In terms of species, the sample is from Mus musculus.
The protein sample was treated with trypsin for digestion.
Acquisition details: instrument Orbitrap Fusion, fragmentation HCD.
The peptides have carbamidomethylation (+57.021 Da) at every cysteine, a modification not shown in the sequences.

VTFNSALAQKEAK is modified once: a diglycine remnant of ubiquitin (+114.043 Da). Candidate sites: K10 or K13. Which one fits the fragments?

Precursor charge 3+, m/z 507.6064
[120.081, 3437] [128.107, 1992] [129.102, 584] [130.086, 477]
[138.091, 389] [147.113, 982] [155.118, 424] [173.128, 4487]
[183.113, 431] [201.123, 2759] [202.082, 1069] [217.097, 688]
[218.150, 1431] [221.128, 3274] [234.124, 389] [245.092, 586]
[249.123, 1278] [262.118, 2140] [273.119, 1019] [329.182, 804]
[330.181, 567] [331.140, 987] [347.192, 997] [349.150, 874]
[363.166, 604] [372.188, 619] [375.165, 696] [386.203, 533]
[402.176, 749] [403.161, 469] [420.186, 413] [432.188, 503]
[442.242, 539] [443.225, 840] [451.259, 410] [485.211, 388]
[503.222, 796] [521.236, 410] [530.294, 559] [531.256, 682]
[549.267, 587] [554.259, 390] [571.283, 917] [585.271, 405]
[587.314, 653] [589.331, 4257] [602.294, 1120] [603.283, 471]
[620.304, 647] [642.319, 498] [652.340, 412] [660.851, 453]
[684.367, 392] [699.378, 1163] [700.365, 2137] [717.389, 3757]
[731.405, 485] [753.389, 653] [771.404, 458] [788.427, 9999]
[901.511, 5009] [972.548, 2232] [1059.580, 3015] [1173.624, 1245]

Localized to K10: VTFNSALAQK(+114.04)EAK. The ion evidence from y1 at 147.113, y2 at 218.150 and y3 at 347.192 matches a modified K10 and not a modification on K13.

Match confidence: near certain
Matched peaks:
ion	m/z
y6	788.427
y7	901.511
a2	173.128
y4	589.331
y5	717.389
F immonium	120.081
internal TF-CO	221.128
y9	1059.580
b2	201.123
y8	972.548
internal FN	262.118
y5-NH3	700.365
y2	218.150
internal TF	249.123
y10	1173.624
y5-H2O	699.378
b6-H2O	602.294
internal NS	202.082
internal NSA	273.119
y3	347.192
internal FNS-H2O	331.140
y1	147.113
internal AQK(+114.04)E	571.283
internal FNS	349.150
internal K(+114.04)EA	443.225
y3-H2O	329.182
b5-H2O	531.256
y10(2+)	587.314
b6	620.304
internal K(+114.04)E	372.188
internal TFN	363.166
b5	549.267
y1-H2O	129.102
b3-H2O	330.181
y9(2+)	530.294
internal AQK(+114.04)	442.242
y6-NH3(2+)	386.203
y1-NH3	130.086
b6-NH3	603.283
y6-NH3	771.404
y11(2+)	660.851
b2-H2O	183.113
internal FNSA	420.186
b11(2+)	652.340
y7(2+)	451.259
internal FN-CO	234.124